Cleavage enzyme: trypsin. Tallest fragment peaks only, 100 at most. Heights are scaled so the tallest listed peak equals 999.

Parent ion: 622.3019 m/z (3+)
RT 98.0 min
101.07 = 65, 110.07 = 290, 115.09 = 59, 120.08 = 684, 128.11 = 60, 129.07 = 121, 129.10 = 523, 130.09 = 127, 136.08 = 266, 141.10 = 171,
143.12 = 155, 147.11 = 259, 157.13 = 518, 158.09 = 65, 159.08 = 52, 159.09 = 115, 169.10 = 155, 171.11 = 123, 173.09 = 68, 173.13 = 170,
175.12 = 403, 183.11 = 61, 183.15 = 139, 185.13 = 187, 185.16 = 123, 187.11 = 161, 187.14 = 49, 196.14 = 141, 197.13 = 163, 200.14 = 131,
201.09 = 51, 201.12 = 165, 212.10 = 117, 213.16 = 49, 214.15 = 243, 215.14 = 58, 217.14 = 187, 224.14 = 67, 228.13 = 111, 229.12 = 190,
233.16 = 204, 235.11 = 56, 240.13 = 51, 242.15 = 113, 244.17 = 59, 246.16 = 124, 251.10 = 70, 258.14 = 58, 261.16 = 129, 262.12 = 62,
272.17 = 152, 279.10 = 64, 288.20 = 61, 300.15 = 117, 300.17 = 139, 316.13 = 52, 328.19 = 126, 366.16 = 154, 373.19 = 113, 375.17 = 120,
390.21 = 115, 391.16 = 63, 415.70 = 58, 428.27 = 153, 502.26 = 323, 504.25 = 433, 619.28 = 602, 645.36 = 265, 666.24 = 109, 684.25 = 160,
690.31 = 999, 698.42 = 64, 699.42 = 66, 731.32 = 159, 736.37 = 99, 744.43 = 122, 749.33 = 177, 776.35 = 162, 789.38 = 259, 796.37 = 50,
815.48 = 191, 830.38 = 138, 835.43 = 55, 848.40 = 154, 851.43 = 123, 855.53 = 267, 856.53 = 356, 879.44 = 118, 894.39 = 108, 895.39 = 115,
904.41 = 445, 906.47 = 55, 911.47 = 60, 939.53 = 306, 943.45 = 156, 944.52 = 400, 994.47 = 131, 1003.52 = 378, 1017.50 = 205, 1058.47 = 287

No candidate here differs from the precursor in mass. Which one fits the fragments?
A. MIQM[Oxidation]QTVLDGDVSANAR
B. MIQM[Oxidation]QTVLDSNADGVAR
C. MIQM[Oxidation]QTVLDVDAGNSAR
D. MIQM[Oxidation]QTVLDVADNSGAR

Answer: D
Looking at matched b and y ions, we get 8 for A, 8 for B, 10 for C and 12 for D.

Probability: 95%
Explained peaks: 101.07 Imm-Q, 158.09 y1-NH3, 175.12 y1, 217.14 a2, 246.16 y2, 328.19 internal VLD, 373.19 b3, 390.21 y4, 504.25 y5, 619.28 y6, 690.31 y7, 731.32 b6-H2O, 749.33 b6, 789.38 y8, 830.38 b7-H2O, 848.40 b7, 904.41 y9, 1017.50 y10